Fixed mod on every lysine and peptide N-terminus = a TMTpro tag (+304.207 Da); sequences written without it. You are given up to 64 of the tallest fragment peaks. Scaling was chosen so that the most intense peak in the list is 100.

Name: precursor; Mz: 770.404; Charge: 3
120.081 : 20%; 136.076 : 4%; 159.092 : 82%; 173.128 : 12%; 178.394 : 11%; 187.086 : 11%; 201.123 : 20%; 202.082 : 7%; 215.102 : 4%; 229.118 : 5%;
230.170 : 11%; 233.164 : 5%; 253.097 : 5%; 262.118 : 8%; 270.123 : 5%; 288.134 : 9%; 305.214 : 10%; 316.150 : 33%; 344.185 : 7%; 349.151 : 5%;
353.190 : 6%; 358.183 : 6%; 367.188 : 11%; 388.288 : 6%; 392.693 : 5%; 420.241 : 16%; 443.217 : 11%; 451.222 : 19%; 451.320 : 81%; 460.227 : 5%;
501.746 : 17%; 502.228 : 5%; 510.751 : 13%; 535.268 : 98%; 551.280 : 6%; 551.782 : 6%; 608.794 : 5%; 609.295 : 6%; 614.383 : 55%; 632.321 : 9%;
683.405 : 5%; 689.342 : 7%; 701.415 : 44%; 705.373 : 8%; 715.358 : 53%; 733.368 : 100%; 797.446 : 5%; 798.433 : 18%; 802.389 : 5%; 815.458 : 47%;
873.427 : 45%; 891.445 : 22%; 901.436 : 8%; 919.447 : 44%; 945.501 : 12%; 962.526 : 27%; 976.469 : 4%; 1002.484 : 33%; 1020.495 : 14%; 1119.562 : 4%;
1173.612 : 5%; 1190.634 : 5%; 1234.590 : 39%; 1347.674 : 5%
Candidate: DDPTWTVDLFNSYK (0.99)
PTMs: only the fixed ones | Calculated mass: 2308.1873 Da | Cleavages seen: 13 of 13 | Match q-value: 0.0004 | Species: Saccharomyces cerevisiae | Order not shown by the fragments: none
Matched peaks: 451.320 = y1, 614.383 = y2, 701.415 = y3, 815.458 = y4, 962.526 = y5, 1190.634 = y7, 420.241 = b1, 535.268 = b2, 632.321 = b3, 733.368 = b4, 919.447 = b5, 1020.495 = b6, 1119.562 = b7, 1234.590 = b8, 1347.674 = b9, 683.405 = y3-H2O, 797.446 = y4-H2O, 798.433 = y4-NH3, 1173.612 = y7-NH3, 715.358 = b4-H2O, 901.436 = b5-H2O, 1002.484 = b6-H2O, 705.373 = a4, 173.128 = int. TV-CO, 201.123 = int. TV, 202.082 = int. NS, 215.102 = int. VD, 229.118 = int. DL, 262.118 = int. FN, 270.123 = int. TW-H2O, 288.134 = int. TW, 316.150 = int. TVD, 349.151 = int. FNS, 502.228 = int. WTVD, 120.081 = imm. F, 136.076 = imm. Y, 159.092 = imm. W, 305.214 = whole tag

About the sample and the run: Sampled organism(s): Saccharomyces cerevisiae. The sample: strain: W303; material: cells; genotype: wild type; medium: YEPD (yeast extract, peptone, glucose); method: TMT isobaric labelling. Protein cleavage by trypsin. Spectra were acquired by HCD fragmentation.